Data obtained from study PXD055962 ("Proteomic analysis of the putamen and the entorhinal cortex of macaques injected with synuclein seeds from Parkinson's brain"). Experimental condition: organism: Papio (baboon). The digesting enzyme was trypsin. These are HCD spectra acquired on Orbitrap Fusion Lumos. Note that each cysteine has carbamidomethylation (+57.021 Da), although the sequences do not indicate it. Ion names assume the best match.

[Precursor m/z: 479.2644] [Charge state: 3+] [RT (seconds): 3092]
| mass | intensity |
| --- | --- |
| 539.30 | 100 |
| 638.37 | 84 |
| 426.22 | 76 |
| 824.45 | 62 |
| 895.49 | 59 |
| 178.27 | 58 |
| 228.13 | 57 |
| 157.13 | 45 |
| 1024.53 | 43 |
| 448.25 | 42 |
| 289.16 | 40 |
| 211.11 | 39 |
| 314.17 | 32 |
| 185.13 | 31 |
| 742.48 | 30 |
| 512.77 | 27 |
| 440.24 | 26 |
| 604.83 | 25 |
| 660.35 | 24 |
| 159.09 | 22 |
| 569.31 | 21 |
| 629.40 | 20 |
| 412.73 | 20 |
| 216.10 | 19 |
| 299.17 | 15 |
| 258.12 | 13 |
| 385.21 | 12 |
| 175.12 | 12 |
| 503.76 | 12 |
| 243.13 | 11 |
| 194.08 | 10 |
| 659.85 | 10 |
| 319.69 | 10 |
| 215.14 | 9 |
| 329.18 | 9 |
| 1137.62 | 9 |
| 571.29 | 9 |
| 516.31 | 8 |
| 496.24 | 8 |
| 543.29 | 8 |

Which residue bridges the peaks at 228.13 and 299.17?
For a gap of 71.04, the match is alanine (A), with residue mass 71.04.

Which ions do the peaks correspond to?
{"y1+ +R": 175.12, "y3+ +GG": 289.16, "y4+ +H": 426.22, "y5+ +I": 539.30, "y6+ +V": 638.37, "y6++": 319.69, "y7+ +W": 824.45, "y7++": 412.73, "y8+ +A": 895.49, "y8++": 448.25, "y9+ +E": 1024.53, "y9++": 512.77, "y10+ +L": 1137.62, "y10++": 569.31, "y11++ +A": 604.83, "b2+ +VQ": 228.13, "b3+ +A": 299.17, "y9-H2O++": 503.76, "y12-H2O++": 659.85, "y12-NH3++": 660.35, "b2-NH3+": 211.11, "internal-AL-CO": 157.13, "internal-AL": 185.13, "internal-LE-CO": 215.14, "internal-LE": 243.13, "internal-AW": 258.12, "internal-ALE": 314.17, "internal-ALEA": 385.21, "imm W": 159.09}

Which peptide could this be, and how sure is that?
{"VQALEAWVIHGGR": 0.99}

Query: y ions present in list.
y1, y3, y4, y5, y6, y7, y8, y9, y10 and y11.